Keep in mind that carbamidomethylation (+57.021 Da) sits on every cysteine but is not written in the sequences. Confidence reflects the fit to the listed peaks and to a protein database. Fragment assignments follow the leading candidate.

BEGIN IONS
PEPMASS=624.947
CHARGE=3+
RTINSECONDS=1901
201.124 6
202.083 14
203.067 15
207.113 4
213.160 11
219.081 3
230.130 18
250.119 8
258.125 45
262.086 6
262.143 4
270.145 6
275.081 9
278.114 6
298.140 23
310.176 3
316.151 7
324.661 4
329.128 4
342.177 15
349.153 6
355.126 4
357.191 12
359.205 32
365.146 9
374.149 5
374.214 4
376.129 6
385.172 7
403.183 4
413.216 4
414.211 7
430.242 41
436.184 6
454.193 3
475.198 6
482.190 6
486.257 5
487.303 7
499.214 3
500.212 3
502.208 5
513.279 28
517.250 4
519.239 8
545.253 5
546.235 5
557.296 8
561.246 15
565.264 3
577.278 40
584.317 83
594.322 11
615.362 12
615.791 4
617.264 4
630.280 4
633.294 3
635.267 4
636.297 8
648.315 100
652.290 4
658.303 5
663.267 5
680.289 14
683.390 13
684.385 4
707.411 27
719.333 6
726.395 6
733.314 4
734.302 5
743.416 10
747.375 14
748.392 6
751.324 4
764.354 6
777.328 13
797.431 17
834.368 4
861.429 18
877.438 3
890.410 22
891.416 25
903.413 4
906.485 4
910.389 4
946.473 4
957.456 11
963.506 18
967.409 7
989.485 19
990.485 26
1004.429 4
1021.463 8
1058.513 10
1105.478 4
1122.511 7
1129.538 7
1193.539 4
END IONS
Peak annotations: 203.067 [b2+] | 207.113 [y4-NH3++] | 298.140 [b3-H2O+] | 316.151 [b3+] | 324.661 [y6++] | 342.177 [y3-NH3+] | 349.153 [internal-NYA] | 359.205 [y3+] | 365.146 [internal-SNY] | 374.149 [internal-CNV] | 376.129 [internal-TCN] | 385.172 [b4-H2O+] | 403.183 [b4+] | 413.216 [y4-NH3+] | 430.242 [y4+] | 436.184 [internal-SNYA] | 475.198 [internal-TCNV] | 499.214 [b5-H2O+] | 513.279 [y5-CH4SO+] | 577.278 [y5+] | 584.317 [y6-CH4SO+] | 648.315 [y6+] | 663.267 [b6-NH3+] | 680.289 [b6+] | 683.390 [y7-CH4SO+] | 733.314 [b7-H2O+] | 734.302 [b7-NH3+] | 747.375 [y7+] | 751.324 [b7+] | 797.431 [y8-CH4SO+] | 834.368 [b8-H2O+] | 861.429 [y8+] | 957.456 [y9-CH4SO+] | 1004.429 [y9-NH3+] | 1021.463 [y9+] | 1058.513 [y10-CH4SO+] | 1105.478 [y10-NH3+] | 1122.511 [y10+] | 1129.538 [y11-CH4SO+] | 1193.539 [y11+]
Putative peptide: DSLSNYATCNVAM[Oxidation]APSR - 99%
Formula: C75H121N23O29S2
Calculated mass: 1871.8142 Da
Explained intensity: 54%
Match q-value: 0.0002
Species: Galleria mellonella
Apparently also in the isolation window: RGEAM[Oxidation]WYGYQQLQAR [z=3] - 374.214 [y3+] | 414.211 [b4+] | 487.303 [y4+] | 561.246 [b5+] | 615.362 [y5+] | 743.416 [y6+] | 906.485 [y7+] | 910.389 [b7+] | 963.506 [y8+] | 967.409 [b8+]

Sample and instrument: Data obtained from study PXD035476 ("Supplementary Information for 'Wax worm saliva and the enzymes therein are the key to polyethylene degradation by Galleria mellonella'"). Sample: Galleria mellonella. Conditions of this sample: material: saliva; time: larva; medium: beeswax. Proteolysis: trypsin. What were the spectra measured on? Q Exactive HF.